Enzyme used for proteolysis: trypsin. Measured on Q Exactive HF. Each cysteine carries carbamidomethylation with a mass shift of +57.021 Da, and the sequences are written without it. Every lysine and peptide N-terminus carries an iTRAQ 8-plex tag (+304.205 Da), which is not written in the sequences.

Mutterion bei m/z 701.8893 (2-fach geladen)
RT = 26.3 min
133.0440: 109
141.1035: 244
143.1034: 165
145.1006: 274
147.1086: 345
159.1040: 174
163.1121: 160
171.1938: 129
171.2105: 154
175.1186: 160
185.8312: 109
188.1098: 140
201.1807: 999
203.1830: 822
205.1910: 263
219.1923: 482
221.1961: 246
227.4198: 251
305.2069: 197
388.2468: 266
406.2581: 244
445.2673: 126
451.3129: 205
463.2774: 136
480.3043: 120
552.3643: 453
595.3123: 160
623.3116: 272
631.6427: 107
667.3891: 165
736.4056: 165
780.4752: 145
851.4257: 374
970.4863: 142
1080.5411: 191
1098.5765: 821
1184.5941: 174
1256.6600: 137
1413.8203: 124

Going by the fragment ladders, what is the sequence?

With m/z 701.8893 and charge 2+, the precursor has a neutral mass of 1401.764 Da.

In the y series, reading runs from the C-terminus and begins at water plus a proton (19.018):
y1 451.3129: +432.2951 = K(+304.21)
y2 552.3643: +101.0514 = T
y3 667.3891: +115.0248 = D
y4 780.4752: +113.0861 = L/I
Between the last y ion and the whole peptide (MH+): 622.30 = an unresolved gap

b series, read from the N-terminus, beginning at a proton (1.007):
b1 406.2581: +405.2508 = T with the terminal +304.21
b2 463.2774: +57.0193 = G
b3 623.3116: +160.0342 = C(+57.02)
b4 736.4056: +113.0940 = L/I
b5 851.4257: +115.0201 = D
From the last b ion to the whole peptide (MH+ - H2O): 533.34 = a gap that fits K(+304.21) + T (order open)

The matched peptide is TGCLDTK, calculated mass 1401.775 Da. The ladders do not distinguish L from I.

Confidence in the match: 0.99
Ions assigned: {"y1": 451.3129, "y2": 552.3643, "y3": 667.3891, "y4": 780.4752, "b1": 406.2581, "b2": 463.2774, "b3": 623.3116, "b4": 736.4056, "b5": 851.4257, "b2-H2O": 445.2673, "a3": 595.3123, "Imm-C(cam)": 133.0440}